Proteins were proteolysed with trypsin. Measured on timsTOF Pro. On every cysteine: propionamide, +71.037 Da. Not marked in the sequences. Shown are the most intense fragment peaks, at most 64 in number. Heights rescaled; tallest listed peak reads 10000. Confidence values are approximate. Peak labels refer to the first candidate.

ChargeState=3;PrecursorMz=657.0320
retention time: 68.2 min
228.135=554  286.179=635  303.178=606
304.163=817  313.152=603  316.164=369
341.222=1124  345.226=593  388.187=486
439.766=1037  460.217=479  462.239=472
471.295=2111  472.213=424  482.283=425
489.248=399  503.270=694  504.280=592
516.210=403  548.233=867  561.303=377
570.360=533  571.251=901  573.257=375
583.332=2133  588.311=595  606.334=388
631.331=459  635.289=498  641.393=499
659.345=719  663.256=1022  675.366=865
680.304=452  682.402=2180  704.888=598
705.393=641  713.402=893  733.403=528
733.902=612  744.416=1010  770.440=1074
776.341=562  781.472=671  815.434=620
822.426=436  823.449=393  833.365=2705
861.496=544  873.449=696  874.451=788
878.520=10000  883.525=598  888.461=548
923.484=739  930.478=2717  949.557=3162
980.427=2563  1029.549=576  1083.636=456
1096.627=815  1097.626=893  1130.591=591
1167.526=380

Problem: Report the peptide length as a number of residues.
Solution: The peptide has 18 residues.

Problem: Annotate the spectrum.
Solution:
345.23	y3 +VAR
482.28	y4 +H
583.33	y5 +T
682.40	y6 +V
781.47	y7 +V
878.52	y8 +P
439.77	y8 2+
949.56	y9 +A
1096.63	y10 +F
704.89	y13 2+ +PTN
733.40	y14 2+ +G
228.14	b2 +VQ
341.22	b3 +L
504.28	b4 +Y
561.30	b5 +G
873.45	b8 +PTN
861.50	y8-NH3
313.15	internal PTN
316.16	internal FAP
460.22	internal PTNF
705.39	y13 2+ iso1
733.90	y14 2+ iso1
1097.63	y10 iso1

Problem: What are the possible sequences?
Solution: VQLYGPTNFAPVVTHVAR
Assignment confidence: near certain, 99%

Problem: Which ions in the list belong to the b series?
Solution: b2, b3, b4, b5 and b8.